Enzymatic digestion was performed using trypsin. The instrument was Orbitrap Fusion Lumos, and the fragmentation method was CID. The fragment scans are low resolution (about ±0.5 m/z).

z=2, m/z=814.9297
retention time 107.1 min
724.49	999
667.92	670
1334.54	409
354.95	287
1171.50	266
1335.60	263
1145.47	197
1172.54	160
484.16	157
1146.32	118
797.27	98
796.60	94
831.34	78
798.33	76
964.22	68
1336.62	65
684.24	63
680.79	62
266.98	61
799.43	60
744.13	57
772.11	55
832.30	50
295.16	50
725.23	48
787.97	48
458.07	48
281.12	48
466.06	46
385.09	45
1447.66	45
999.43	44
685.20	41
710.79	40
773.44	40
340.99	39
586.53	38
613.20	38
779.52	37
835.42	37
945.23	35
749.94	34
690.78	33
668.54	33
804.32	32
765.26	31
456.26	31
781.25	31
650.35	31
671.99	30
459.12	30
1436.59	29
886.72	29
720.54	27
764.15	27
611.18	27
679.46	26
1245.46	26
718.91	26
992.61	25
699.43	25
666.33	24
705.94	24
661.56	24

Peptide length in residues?
Residue count: 14.

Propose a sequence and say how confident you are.
* SIALVEANPYIYIY (confidence 99%)

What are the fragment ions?
295.16 = y_2, 385.09 = b_4, 456.26 = a_5, 458.07 = y_3, 484.16 = b_5, 613.20 = b_6, 666.33 = b_7-H2O, 684.24 = b_7, 781.25 = b_8-NH3, 798.33 = b_8, 831.34 = y_6, 832.30 = y_6 isotope, 999.43 = y_8-NH3, 1145.47 = y_9, 1146.32 = y_9 isotope, 1171.50 = b_11, 1172.54 = b_11 isotope, 1334.54 = b_12, 1335.60 = b_12 isotope, 1447.66 = b_13

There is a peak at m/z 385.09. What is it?
The annotation at m/z 385.09 is b_4, which stands for the first 4 residues (SIAL), charge 1+.

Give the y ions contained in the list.
y2, y3, y6 and y9.

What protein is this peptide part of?
Enkurin domain-containing protein (PIBRA_LOCUS14148, A0A9P0U111, Pieris brassicae), residues 240 to 253.